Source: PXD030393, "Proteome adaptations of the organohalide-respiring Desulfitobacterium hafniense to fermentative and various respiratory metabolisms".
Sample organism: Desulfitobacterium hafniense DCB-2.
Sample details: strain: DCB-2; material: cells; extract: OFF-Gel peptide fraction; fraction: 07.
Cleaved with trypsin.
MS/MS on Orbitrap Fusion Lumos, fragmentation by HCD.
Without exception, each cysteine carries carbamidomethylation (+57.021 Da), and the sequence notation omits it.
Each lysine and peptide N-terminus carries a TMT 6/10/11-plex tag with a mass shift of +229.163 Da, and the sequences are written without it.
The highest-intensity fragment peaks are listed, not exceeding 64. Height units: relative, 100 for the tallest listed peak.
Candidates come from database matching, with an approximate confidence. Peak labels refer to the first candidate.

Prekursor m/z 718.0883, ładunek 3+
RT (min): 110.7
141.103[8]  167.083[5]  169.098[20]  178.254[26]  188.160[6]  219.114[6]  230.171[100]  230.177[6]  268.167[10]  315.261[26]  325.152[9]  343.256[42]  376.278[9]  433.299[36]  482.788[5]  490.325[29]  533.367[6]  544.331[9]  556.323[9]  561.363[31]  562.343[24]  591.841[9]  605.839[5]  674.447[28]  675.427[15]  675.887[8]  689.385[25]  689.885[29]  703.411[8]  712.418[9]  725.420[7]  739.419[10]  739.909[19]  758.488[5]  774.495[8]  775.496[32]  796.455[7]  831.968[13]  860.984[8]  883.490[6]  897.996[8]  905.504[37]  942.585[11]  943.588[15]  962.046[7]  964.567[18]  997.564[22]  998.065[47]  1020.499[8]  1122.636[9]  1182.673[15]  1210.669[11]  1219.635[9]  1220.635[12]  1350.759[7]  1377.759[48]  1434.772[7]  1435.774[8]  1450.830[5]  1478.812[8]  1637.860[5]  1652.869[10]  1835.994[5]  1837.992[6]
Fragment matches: -
Assignment: unidentified
Measured neutral mass: 2151.243 Da